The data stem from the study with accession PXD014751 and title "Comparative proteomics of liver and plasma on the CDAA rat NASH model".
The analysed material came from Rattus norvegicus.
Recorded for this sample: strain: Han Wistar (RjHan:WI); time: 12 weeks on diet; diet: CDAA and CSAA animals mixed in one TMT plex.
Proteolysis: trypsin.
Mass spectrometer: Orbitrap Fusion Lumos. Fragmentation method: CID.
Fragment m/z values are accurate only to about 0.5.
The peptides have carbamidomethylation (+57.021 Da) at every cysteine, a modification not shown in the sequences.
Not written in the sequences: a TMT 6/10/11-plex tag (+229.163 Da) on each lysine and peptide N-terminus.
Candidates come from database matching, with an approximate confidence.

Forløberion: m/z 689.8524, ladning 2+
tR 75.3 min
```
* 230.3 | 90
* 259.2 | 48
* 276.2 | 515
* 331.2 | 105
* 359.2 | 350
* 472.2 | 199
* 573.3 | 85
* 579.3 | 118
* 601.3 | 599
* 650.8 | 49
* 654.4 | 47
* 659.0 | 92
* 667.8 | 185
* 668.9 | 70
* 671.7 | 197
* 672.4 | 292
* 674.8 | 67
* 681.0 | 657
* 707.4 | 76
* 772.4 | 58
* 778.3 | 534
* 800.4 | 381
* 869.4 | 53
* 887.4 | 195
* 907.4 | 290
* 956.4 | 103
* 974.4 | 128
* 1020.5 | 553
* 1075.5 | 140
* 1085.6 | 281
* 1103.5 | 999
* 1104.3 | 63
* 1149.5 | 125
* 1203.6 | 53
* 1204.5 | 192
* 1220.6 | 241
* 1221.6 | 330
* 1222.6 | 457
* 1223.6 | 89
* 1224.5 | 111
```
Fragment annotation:
y2 276.2
y5 579.3
y6 707.4
y7 778.3
y8 907.4
y9 1020.5
b1 359.2
b2 472.2
b3 601.3
b4 672.4
b5 800.4
b6 887.4
b7 974.4
b8 1103.5
b9 1204.5
y2-NH3 259.2
b4-H2O 654.4
b6-H2O 869.4
b7-H2O 956.4
b8-H2O 1085.6
a1 331.2
a3 573.3
a5 772.4
a8 1075.5
precursor-H2O++ 681.0
Proposed peptides:
1. ELEAQSSETR [99%]
PTMs: only the fixed ones | Molecular formula: C53[13C]4H96N15[15N]O23 | Calculated monoisotopic mass: 1377.6939 Da | Intensity explained: 76% | Protein match: Myb-binding protein 1A (Mybbp1a, O35821) | Location: 580-589 | Species: Rattus norvegicus